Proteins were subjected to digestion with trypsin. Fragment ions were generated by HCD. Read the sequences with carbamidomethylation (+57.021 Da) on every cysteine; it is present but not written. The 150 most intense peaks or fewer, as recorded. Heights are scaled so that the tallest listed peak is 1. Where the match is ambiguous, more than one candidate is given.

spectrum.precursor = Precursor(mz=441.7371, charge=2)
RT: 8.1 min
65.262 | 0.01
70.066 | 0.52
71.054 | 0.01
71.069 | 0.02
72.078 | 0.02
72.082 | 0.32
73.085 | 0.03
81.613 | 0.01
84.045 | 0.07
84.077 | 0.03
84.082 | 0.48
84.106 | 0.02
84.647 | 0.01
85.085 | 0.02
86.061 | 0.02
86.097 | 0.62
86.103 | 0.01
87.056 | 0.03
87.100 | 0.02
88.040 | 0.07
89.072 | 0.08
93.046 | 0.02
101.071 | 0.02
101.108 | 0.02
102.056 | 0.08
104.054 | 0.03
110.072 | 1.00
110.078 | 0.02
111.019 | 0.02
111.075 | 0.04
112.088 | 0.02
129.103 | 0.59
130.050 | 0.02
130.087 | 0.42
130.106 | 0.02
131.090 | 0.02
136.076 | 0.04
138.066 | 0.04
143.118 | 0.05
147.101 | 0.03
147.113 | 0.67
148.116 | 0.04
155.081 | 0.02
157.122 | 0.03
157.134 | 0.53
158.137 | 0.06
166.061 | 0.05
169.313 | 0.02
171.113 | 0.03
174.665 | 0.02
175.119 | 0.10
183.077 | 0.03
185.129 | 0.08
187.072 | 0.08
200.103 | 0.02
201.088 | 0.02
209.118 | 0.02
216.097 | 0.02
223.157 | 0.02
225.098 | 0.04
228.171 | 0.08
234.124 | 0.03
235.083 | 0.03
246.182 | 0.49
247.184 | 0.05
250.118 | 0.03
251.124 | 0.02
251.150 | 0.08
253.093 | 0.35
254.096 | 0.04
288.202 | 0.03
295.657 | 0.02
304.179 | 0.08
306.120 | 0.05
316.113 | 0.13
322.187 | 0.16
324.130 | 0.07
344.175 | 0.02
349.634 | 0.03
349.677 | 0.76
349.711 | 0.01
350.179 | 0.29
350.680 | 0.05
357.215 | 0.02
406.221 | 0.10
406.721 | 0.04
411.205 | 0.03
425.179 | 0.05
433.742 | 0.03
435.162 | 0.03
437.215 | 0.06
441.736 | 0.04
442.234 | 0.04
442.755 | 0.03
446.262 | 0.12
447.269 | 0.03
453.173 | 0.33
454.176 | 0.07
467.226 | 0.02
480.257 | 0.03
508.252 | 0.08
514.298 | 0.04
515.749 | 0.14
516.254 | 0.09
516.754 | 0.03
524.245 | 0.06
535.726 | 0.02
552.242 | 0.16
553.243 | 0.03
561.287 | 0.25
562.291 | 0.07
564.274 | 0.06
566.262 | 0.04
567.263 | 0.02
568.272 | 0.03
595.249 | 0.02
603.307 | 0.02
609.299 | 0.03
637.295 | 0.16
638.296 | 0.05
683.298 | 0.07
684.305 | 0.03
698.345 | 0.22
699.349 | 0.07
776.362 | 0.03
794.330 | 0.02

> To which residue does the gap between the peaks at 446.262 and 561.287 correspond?
The spacing of 115.025 matches aspartate (D), whose residue mass is 115.027.

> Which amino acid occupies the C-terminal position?
Lysine (K).

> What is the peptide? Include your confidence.
ALHDAEVK (prob. 0.99)

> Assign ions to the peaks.
- immonium V, 72.082
- immonium V iso1, 73.085
- immonium E-H2O, 84.045
- immonium K-NH3, 84.082
- immonium K-NH3 iso1, 85.085
- immonium L/I, 86.097
- immonium L/I iso1, 87.100
- immonium D, 88.040
- immonium K, 101.108
- immonium E, 102.056
- immonium H, 110.072
- immonium H iso1, 111.075
- y1-H2O, 129.103
- y1-NH3, 130.087
- y1-H2O iso1, 130.106
- y1-NH3 iso1, 131.090
- y1, 147.113
- y1 iso1, 148.116
- a2, 157.134
- a2 iso1, 158.137
- internal AE-H2O, 183.077
- b2, 185.129
- internal DA, 187.072
- internal AE, 201.088
- internal LH-CO, 223.157
- internal HD-CO, 225.098
- y2-H2O, 228.171
- y2, 246.182
- y2 iso1, 247.184
- internal LH, 251.150
- internal HD, 253.093
- internal HD iso1, 254.096
- b3-H2O, 304.179
- internal DAE, 316.113
- b3, 322.187
- internal HDA, 324.130
- y6++, 349.677
- y6++ iso1, 350.179
- y6++ iso2, 350.680
- y3-H2O, 357.215
- y7++, 406.221
- y7++ iso1, 406.721
- b4, 437.215
- p++, 441.736
- p++ iso1, 442.234
- y4, 446.262
- y4 iso1, 447.269
- internal HDAE, 453.173
- internal HDAE iso1, 454.176
- a5, 480.257
- b5, 508.252
- y5, 561.287
- y5 iso1, 562.291
- a6, 609.299
- b6, 637.295
- b6 iso1, 638.296
- y6, 698.345
- y6 iso1, 699.349

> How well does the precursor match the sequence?
Theory gives m/z 441.7376; the error is then -1.2 ppm.

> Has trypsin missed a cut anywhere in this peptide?
Count: 0.

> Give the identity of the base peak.
Ion immonium H is the peak at m/z 110.072: the immonium ion of histidine.

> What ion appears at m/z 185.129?
What appears at m/z 185.129 is b2, namely the first 2 residues (AL), charge 1+.